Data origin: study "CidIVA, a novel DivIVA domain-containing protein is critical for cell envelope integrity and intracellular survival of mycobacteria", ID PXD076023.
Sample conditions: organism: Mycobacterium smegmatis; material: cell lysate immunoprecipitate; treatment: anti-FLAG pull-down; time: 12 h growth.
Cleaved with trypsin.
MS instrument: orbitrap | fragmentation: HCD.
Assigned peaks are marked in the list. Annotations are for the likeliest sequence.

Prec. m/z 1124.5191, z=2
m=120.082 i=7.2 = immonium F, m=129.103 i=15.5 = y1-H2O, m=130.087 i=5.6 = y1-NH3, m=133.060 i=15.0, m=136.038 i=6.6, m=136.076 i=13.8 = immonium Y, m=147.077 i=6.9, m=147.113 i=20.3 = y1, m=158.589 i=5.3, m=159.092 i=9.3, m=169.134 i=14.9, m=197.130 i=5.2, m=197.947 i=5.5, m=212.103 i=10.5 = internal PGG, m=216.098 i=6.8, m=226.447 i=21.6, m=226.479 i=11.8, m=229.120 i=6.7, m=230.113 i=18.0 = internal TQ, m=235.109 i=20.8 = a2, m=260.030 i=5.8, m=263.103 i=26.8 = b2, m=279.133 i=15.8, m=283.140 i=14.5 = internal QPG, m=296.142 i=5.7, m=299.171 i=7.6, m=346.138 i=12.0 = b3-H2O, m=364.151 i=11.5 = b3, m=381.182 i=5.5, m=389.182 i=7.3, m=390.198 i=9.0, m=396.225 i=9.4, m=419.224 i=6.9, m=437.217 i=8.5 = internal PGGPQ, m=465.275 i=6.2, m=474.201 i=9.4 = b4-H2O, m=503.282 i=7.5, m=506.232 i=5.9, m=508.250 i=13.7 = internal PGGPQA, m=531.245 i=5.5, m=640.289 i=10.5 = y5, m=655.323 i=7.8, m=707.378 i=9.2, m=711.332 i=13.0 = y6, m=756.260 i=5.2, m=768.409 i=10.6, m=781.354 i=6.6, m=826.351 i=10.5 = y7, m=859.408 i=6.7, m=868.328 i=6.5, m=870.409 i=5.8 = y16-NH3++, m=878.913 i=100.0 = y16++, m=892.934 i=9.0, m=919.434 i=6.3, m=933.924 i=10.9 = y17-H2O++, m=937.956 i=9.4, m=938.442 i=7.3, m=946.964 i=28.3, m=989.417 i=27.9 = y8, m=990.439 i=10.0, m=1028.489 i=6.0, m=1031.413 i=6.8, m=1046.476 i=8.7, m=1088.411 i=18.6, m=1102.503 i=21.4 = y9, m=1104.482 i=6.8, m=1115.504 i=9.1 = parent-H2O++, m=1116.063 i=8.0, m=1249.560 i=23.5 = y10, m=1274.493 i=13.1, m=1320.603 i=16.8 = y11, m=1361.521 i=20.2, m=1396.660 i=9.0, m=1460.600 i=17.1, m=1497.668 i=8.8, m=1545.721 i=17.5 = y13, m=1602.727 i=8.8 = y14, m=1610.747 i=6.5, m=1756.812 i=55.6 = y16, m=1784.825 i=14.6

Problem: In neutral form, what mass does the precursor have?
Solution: 2247.024 Da, found by subtracting 1.00728 from the m/z and multiplying the difference by 2.

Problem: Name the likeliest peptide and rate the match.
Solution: DFTQPGGPQAFIYDASENYK
Assignment confidence: confident, 99%

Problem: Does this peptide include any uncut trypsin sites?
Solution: Zero missed sites.

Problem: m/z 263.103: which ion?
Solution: m/z: 263.103 | Ion: b2 | Description: the first 2 residues (DF), charge 1+